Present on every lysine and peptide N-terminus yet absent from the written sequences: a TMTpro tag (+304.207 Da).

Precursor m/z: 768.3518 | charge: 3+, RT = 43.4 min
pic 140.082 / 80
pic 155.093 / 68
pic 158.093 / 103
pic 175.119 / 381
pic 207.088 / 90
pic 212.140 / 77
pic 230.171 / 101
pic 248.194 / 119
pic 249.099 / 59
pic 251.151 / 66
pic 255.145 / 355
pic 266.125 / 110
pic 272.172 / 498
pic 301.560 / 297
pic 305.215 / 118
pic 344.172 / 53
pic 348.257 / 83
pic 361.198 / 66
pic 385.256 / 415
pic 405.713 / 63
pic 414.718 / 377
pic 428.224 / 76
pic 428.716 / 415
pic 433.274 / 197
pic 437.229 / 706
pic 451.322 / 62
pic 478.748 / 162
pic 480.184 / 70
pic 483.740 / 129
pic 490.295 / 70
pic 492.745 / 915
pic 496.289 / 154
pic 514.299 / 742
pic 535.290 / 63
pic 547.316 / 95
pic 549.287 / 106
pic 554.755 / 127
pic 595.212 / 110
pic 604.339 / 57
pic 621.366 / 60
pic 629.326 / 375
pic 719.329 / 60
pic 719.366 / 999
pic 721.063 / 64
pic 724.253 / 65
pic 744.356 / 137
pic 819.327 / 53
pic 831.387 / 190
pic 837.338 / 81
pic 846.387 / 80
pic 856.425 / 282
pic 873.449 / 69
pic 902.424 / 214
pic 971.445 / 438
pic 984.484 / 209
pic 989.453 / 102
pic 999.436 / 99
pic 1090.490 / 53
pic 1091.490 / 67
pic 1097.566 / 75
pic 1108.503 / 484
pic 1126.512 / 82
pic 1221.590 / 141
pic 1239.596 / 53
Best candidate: QGGGDHQIHS(+79.97)ASDDEIPR
Match confidence: 99%
PTMs: phosphorylation on S10
Calculated monoisotopic mass: 2302.0300 Da
Precursor error: +1.5 ppm
Explained intensity: 70%
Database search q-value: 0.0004
Residues the ladder does not order: H9-S10
Annotation: 158.09 -> y1-NH3 | 175.12 -> y1 | 251.15 -> internal IH | 255.15 -> y2-NH3 | 266.13 -> internal HQ | 272.17 -> y2 | 305.22 -> intact tag | 385.26 -> y3 | 428.72 -> b6++ | 433.27 -> b1 | 483.74 -> b7-H2O++ | 490.30 -> b2 | 492.75 -> b7++ | 496.29 -> y4-H2O | 514.30 -> y4 | 547.32 -> b3 | 549.29 -> b8++ | 554.76 -> y10-H3PO4++ | 604.34 -> b4 | 629.33 -> y5 | 719.37 -> b5 | 744.36 -> y6 | 831.39 -> y7 | 846.39 -> b14-H3PO4++ | 856.43 -> b6 | 902.42 -> y8 | 971.45 -> y9-H3PO4 | 984.48 -> b7 | 1097.57 -> b8 | 1108.50 -> y10-H3PO4 | 1221.59 -> y11-H3PO4

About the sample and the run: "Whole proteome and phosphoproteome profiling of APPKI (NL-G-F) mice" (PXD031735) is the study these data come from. The sample was prepared from Mus musculus. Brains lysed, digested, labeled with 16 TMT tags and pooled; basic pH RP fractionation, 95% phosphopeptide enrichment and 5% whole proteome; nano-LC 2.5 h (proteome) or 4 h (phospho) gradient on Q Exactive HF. The sample: material: brain. Protease for the digest: trypsin. Instrument used: Q Exactive HF. Fragmentation used: HCD.